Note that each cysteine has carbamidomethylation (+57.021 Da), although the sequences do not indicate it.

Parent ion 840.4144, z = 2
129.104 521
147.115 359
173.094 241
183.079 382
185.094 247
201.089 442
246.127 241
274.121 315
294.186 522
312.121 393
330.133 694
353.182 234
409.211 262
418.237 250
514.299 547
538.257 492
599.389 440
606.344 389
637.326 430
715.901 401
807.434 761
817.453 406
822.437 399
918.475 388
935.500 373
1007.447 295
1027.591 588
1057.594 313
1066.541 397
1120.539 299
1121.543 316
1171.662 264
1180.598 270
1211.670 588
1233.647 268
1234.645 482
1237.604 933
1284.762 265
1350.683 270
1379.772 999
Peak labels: 129.10 is y1-H2O; 147.12 is y1; 173.09 is a2; 183.08 is b2-H2O; 201.09 is b2; 294.19 is y2; 312.12 is b3-H2O; 330.13 is b3; 409.21 is y3; 538.26 is y4; 637.33 is y5; 807.43 is y7; 918.48 is y8-NH3; 935.50 is y8; 1066.54 is y9; 1180.60 is y10; 1237.60 is y11; 1350.68 is y12
Peptide: EAELGNMQGLVEDFK 99%
Elemental formula: C72H114N18O26S
Monoisotopic mass: 1678.7872 Da
Precursor error: +16.1 ppm
Share of listed intensity explained: 49%
Protein match: Keratin, type II cytoskeletal 8 (KRT8, P05787)
Species: Homo sapiens
Observed mass: 1678.814 Da
Termini: one end was not made by the enzyme
Residues whose order the peaks leave open: E1-A2, G9-L10

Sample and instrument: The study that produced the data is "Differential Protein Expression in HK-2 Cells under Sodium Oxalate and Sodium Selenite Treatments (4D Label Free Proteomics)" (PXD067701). Species of origin: Homo sapiens. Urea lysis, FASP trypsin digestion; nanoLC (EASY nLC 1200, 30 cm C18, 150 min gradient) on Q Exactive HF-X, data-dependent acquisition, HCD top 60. Recorded for this sample: strain: HK-2; material: cells; treatment: sodium oxalate. enzyme=trypsin. Acquired with HCD fragmentation.